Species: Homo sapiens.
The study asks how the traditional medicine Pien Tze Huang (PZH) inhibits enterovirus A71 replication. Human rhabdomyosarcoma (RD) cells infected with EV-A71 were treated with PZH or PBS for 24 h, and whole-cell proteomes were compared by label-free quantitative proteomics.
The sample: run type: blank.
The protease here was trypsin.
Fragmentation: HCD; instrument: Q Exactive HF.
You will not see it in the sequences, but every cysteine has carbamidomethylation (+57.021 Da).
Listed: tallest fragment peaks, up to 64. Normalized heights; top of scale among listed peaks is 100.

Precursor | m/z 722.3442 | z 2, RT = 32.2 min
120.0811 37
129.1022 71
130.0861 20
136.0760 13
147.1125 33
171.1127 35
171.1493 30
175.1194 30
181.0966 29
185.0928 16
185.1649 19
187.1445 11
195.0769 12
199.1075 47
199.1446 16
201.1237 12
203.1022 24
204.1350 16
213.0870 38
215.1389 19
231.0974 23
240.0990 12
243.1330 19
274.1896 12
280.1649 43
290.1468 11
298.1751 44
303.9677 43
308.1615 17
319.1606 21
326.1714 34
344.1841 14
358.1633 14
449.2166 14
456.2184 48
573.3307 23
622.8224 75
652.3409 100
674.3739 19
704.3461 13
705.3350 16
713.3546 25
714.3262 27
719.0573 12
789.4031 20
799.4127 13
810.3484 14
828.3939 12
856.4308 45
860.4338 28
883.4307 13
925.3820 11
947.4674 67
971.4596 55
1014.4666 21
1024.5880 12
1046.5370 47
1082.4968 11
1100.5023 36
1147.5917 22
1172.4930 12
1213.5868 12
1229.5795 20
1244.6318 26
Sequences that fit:
#1 ETLEDGFPVHDGK 0.99
Modifications: none | Monoisotopic mass: 1442.6678 Da | Bonds covered: 10 of 12 | Order not fixed by the main ion series: E1-T2, P8-V9
Labelled peaks: 652.3409 y6+; 129.1022 y1-H2O+; 971.4596 y9+; 456.2184 y4+; 856.4308 y8+; 213.0870 b2-H2O+; 120.0811 imm F; 1100.5023 y10+; 326.1714 b3-H2O+; 147.1125 y1+; 203.1022 a2+; 231.0974 b2+; 319.1606 y3+; 130.0861 y1-NH3+; 204.1350 y2+; 344.1841 b3+; 358.1633 internal-LED; 449.2166 internal-PVHD; 799.4127 y7+; 1213.5868 y11+; 1082.4968 y10-H2O+